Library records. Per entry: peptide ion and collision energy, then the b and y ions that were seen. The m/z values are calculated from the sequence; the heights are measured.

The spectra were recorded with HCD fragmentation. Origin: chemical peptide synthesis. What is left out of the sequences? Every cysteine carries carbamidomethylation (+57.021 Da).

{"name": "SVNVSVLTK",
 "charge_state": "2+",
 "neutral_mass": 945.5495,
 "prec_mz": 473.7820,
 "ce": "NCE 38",
 "mz_array": [147.113, 187.108, 248.160, 301.151, 361.245, 400.219, 460.313, 547.345, 646.413, 760.456],
 "intensity_array": [33, 100, 89, 50, 78, 17, 22, 61, 17, 39],
 "ion": ["y1", "b2", "y2", "b3", "y3", "b4", "y4", "y5", "y6", "y7"]}

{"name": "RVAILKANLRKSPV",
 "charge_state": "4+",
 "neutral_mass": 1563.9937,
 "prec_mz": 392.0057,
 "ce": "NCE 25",
 "mz_array": [118.086, 215.139, 256.177, 302.171, 327.214, 338.214, 350.229, 375.908, 376.761, 379.252, 407.251, 413.603, 421.951, 433.782, 440.298, 442.769, 450.961, 483.312, 490.324, 506.817, 553.382, 563.359, 619.901, 632.422, 655.419, 813.494, 884.531],
 "intensity_array": [2, 25, 6, 4, 65, 6, 1, 19, 4, 3, 4, 3, 17, 3, 82, 45, 44, 7, 3, 100, 23, 50, 2, 1, 2, 3, 6],
 "ion": ["y1", "y2", "b2", "y3", "b3", "y9^3+", "y6^2+", "y10^3+", "b7^2+", "b10^3+", "y7^2+", "y11^3+", "b11^3+", "b8^2+", "b4", "y8^2+", "b12^3+", "b13^3+", "b9^2+", "y9^2+", "b5", "y10^2+", "y11^2+", "b11^2+", "y12^2+", "y7", "y8"]}

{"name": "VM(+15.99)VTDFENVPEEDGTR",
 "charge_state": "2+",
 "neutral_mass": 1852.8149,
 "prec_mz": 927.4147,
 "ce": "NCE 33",
 "mz_array": [175.119, 247.111, 333.188, 346.180, 447.227, 448.215, 562.254, 577.258, 706.300, 709.323, 803.353, 804.363, 838.365, 902.421, 952.408, 1016.464, 1051.476, 1145.507, 1292.575, 1407.602, 1508.650, 1607.718],
 "intensity_array": [10, 58, 35, 14, 3, 6, 5, 8, 6, 2, 100, 21, 2, 12, 4, 21, 3, 18, 22, 16, 22, 16],
 "ion": ["y1", "b2", "y3", "b3", "b4", "y4", "b5", "y5", "y6", "b6", "y7", "y14^2+", "b7", "y8", "b8", "y9", "b9", "y10", "y11", "y12", "y13", "y14"]}

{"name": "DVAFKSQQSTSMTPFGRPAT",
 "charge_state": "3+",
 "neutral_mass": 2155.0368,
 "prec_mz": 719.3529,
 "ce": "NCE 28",
 "mz_array": [120.066, 215.103, 286.140, 288.155, 373.203, 423.727, 433.208, 452.730, 496.246, 501.278, 546.770, 561.303, 590.286, 648.346, 706.330, 745.399, 776.394, 846.447, 862.425, 904.452, 934.952, 935.959, 971.478, 977.487, 991.484, 1064.519, 1092.532, 1165.567, 1179.564],
 "intensity_array": [3, 23, 15, 3, 41, 10, 4, 2, 3, 9, 1, 2, 3, 10, 10, 100, 3, 22, 2, 5, 2, 3, 7, 6, 2, 6, 2, 2, 3],
 "ion": ["y1", "b2", "b3", "y3", "y7^2+", "y8^2+", "b4", "b8^2+", "b9^2+", "y5", "b10^2+", "b5", "b11^2+", "y6", "b13^2+", "y7", "b7", "y8", "y16^2+", "b8", "b17^2+", "y17^2+", "y18^2+", "y9", "b9", "y10", "b10", "y11", "b11"]}

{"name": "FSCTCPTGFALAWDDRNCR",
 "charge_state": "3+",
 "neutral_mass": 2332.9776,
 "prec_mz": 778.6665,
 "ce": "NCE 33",
 "mz_array": [175.119, 235.108, 303.150, 360.664, 395.138, 449.193, 496.186, 546.736, 603.278, 605.294, 638.796, 712.330, 720.321, 740.841, 791.365, 839.891, 919.907, 970.431, 1050.446, 1093.962],
 "intensity_array": [3, 6, 1, 4, 4, 2, 2, 2, 2, 8, 5, 3, 5, 9, 10, 100, 33, 27, 9, 5],
 "ion": ["y1", "b2", "y4^2+", "y5^2+", "b3", "y3", "b4", "y8^2+", "y9^2+", "y4", "y10^2+", "y11^2+", "y5", "y12^2+", "y13^2+", "y14^2+", "y15^2+", "y16^2+", "y17^2+", "y18^2+"]}

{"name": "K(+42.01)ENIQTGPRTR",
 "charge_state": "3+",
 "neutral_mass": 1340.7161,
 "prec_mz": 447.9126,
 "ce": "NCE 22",
 "mz_array": [293.675, 300.155, 344.198, 408.228, 414.198, 464.770, 521.791, 527.282, 586.313],
 "intensity_array": [1, 13, 3, 9, 3, 12, 100, 3, 39],
 "ion": ["y5^2+", "b2", "y6^2+", "y7^2+", "b3", "y8^2+", "y9^2+", "b4", "y10^2+"]}

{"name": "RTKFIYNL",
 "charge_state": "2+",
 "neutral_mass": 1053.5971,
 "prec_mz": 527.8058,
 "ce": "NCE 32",
 "mz_array": [132.102, 246.145, 258.156, 267.163, 323.705, 386.251, 405.237, 409.208, 462.259, 533.319, 646.404, 809.467, 923.510],
 "intensity_array": [15, 55, 12, 4, 11, 16, 19, 11, 23, 36, 93, 100, 26],
 "ion": ["y1", "y2", "b2", "b4^2+", "b5^2+", "b3", "b6^2+", "y3", "b7^2+", "b4", "b5", "b6", "b7"]}

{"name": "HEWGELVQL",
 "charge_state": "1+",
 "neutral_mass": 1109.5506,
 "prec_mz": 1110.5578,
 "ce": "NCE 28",
 "mz_array": [267.109, 453.188, 510.210, 639.252, 752.336, 844.456, 851.405, 979.463],
 "intensity_array": [19, 16, 7, 42, 63, 18, 100, 41],
 "ion": ["b2", "b3", "b4", "b5", "b6", "y7", "b7", "b8"]}

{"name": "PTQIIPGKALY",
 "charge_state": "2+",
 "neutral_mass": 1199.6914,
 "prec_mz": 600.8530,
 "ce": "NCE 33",
 "mz_array": [182.081, 199.108, 295.165, 324.689, 327.166, 440.250, 453.774, 494.297, 510.316, 551.319, 553.334, 648.372, 650.387, 707.409, 761.456, 874.540, 906.541, 1002.598, 1019.625, 1103.646],
 "intensity_array": [16, 11, 7, 3, 52, 49, 6, 4, 1, 5, 19, 100, 2, 2, 25, 5, 4, 2, 2, 2],
 "ion": ["y1", "b2", "y2", "y6^2+", "b3", "b4", "b9^2+", "y4", "b10^2+", "y5", "b5", "y6", "b6", "b7", "y7", "y8", "b9", "y9", "b10", "y10"]}

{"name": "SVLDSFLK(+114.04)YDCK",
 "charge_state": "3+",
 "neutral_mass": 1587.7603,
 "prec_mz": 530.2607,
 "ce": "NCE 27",
 "mz_array": [147.113, 187.108, 300.192, 307.143, 414.189, 422.170, 470.731, 544.266, 585.234, 587.782, 645.295, 701.837, 827.372, 940.456, 1087.524, 1174.556, 1289.583],
 "intensity_array": [8, 52, 16, 28, 7, 14, 11, 7, 45, 21, 35, 100, 44, 24, 8, 8, 8],
 "ion": ["y1", "b2", "b3", "y2", "y5^2+", "y3", "y6^2+", "y7^2+", "y4", "y8^2+", "y9^2+", "y10^2+", "y5", "y6", "y7", "y8", "y9"]}